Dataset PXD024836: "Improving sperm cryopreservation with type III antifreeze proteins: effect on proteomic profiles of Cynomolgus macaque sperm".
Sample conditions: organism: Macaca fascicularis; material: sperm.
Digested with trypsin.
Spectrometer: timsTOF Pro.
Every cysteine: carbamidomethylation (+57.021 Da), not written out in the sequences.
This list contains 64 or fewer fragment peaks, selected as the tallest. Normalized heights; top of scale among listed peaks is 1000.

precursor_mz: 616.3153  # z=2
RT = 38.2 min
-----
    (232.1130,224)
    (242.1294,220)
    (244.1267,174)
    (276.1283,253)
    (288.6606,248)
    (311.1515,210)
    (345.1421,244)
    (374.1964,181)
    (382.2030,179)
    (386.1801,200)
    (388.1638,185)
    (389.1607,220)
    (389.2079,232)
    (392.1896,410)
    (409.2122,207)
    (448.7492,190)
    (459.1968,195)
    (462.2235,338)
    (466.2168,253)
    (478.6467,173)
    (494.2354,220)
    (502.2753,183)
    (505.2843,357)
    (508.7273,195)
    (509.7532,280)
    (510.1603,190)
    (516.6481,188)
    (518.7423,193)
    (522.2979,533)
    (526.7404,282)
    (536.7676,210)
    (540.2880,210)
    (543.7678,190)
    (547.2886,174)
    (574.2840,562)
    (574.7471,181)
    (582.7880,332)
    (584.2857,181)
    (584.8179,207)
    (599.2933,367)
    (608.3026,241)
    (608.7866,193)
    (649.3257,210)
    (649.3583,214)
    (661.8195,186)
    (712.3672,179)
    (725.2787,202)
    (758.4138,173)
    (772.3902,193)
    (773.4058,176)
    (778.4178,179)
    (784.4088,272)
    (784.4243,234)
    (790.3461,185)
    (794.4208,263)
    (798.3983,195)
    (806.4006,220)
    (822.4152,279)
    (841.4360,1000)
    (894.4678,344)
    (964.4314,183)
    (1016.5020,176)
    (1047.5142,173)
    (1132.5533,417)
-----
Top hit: VSGFGPLYTYK
P(correct): 0.99
Modifications: none
Formula: C60H86N12O16
Theoretical neutral mass: 1230.6285 Da
Bonds covered: 5 of 10
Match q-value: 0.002
Observed mass: 1230.616 Da
Order not shown by the fragments: S2-G3, P6-L7, Y8-K11
Assigned peaks: 574.2840 -> y4; 784.4243 -> y6; 841.4360 -> y7; 1132.5533 -> y10; 244.1267 -> b3